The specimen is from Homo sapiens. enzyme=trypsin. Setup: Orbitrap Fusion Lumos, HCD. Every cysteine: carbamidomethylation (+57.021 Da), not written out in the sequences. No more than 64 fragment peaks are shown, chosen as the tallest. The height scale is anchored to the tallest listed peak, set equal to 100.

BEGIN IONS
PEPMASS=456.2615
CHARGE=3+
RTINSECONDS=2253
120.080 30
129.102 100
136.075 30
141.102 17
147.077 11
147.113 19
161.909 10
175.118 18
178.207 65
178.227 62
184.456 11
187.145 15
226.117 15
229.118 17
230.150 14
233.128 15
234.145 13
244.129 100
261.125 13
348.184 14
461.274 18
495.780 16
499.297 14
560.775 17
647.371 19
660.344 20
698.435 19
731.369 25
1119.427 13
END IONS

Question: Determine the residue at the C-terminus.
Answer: Lysine (K).

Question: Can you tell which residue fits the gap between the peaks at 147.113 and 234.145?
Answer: Delta = 87.032; match: serine (S) (residue mass 87.032).

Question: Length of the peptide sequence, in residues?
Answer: 11 amino acid residues.

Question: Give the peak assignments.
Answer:
120.080,imm. F
129.102,y1-H2O
147.113,y1
230.150,b2
234.145,y2
348.184,y3
461.274,y4
495.780,y8 2+
647.371,y6

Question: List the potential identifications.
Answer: TKFTK[GG]SVINSK
Certainty: 98%

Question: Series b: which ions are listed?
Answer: b2.

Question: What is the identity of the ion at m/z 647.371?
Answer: That's y6 at m/z 647.371, in other words the last 6 residues (SVINSK), charge 1+.

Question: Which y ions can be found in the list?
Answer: y1, y2, y3, y4, y6 and y8.